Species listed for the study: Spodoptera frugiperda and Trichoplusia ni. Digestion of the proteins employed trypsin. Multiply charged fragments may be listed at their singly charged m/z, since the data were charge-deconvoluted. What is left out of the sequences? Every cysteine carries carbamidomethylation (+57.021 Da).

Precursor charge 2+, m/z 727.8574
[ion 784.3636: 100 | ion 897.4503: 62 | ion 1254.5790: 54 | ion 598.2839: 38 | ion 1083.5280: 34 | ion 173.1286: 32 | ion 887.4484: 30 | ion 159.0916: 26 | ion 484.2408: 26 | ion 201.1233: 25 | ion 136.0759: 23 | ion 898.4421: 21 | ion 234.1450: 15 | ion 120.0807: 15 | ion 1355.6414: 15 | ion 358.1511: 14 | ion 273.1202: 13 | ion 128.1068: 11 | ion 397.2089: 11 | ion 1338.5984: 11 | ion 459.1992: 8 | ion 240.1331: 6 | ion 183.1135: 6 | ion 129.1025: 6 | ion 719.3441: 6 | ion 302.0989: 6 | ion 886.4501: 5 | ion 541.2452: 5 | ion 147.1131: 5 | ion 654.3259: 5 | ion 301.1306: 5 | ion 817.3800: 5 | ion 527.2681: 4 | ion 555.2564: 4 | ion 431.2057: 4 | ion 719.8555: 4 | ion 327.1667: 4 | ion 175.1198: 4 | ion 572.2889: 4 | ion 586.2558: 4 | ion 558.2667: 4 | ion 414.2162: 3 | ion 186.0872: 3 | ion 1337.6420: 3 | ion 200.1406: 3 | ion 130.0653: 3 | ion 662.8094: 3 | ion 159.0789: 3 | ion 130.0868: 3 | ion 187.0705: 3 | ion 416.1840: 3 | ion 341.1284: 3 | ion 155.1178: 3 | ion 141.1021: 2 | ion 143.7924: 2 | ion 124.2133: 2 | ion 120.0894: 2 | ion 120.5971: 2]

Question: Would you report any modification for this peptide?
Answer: Modifications to report: none.

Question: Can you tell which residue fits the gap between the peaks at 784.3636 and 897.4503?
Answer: Difference 113.0867, in line with leucine or isoleucine (L/I) (residue mass 113.0841).

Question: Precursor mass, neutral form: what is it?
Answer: The calculation (m/z − 1.00728) × 2 returns 1453.700 Da.

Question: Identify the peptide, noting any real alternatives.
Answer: VTGNWLWNSYSK 0.99

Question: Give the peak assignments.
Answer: 129.1025: y1-H2O+; 130.0868: y1-NH3+; 136.0759: Y immonium; 147.1131: y1+; 159.0916: W immonium; 173.1286: a2+; 183.1135: b2-H2O+; 201.1233: b2+; 234.1450: y2+; 240.1331: b3-H2O+; 273.1202: internal-TGN; 301.1306: internal-NW; 358.1511: internal-GNW; 397.2089: y3+; 414.2162: internal-NWL; 459.1992: internal-TGNW; 484.2408: y4+; 541.2452: b5-NH3+; 558.2667: b5+; 598.2839: y5+; 654.3259: b6-NH3+; 719.3441: precursor-NH3++; 784.3636: y6+; 897.4503: y7+; 1083.5280: y8+; 1355.6414: y11+